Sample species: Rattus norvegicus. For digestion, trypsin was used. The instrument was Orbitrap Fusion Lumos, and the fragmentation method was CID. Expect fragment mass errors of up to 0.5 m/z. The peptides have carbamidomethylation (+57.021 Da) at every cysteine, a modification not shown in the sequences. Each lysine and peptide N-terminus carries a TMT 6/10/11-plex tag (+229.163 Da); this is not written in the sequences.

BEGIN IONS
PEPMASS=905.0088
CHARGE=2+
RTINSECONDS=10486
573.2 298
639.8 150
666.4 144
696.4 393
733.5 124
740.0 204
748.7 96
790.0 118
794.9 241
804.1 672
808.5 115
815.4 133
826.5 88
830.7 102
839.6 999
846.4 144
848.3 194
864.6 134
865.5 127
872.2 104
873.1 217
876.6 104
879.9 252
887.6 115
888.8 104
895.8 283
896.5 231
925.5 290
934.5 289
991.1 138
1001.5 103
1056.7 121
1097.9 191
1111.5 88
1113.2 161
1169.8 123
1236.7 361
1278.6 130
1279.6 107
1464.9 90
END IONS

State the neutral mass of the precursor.
Computed: 1808.003 Da. Method: (m/z − 1.00728) × 2.

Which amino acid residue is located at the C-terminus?
L/I = leucine or isoleucine.

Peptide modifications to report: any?
No modifications to list.

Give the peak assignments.
b11 2+: 839.6
b10 2+: 804.1
b8 2+: 696.4
y9: 1236.7
b3: 573.2
precursor-H2O 2+: 895.8
b9 2+: 740.0
b7: 1278.6
y7: 808.5
b7 M+1: 1279.6
b5: 1001.5
y11: 1464.9

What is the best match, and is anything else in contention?
* DLDKANYLSQAL: 99%